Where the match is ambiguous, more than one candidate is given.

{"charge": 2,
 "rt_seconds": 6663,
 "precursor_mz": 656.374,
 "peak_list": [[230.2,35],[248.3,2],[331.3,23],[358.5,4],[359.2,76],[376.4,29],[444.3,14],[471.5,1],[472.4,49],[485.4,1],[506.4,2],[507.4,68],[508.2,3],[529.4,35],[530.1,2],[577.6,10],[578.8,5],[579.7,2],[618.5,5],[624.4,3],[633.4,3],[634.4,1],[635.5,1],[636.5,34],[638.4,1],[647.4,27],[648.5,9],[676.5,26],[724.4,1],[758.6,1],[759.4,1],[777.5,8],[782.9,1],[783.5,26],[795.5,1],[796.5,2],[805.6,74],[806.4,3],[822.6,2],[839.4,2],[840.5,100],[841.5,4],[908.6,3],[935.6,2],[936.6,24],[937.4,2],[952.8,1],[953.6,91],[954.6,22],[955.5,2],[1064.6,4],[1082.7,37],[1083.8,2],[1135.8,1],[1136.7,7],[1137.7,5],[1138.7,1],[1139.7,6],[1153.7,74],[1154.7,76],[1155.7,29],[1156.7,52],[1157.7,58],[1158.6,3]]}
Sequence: (tmt)-ELGFEMK(tmt) (confident)
Molecular formula: C54[13C]8H100N10[15N]2O16S | Calculated monoisotopic mass: 1310.7310 Da | Explained intensity: 63% | Backbone bonds with an ion: 6 of 6 | Observed mass: 1310.733 Da
Peak annotations: 376.4: y1; 507.4: y2; 636.5: y3; 783.5: y4; 840.5: y5; 953.6: y6; 359.2: b1; 472.4: b2; 529.4: b3; 676.5: b4; 805.6: b5; 936.6: b6; 358.5: y1-H2O; 618.5: y3-H2O; 935.6: y6-H2O; 331.3: a1; 444.3: a2; 777.5: a5; 908.6: a6; 647.4: prec-H2O²⁺; 508.2: y2 M+1; 806.4: b5 M+1; 841.5: y5 M+1; 937.4: b6 M+1; 954.6: y6 M+1

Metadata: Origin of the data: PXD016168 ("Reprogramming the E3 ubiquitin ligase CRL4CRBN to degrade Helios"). The sample analysed here came from Homo sapiens. The sample: run type: fraction series; strain: Jurkat; material: cells; health: T-cell acute lymphoblastic leukemia cell line; time: 4 hours; tmt channels: vehicle (DMSO) x3, ALV1 1 µM, ALV2 1 µM; fraction: 20. Digested with trypsin. The peptide ions were fragmented by CID; the mass spectrometer was Orbitrap Fusion Lumos. Fragment tolerance: 0.5 m/z.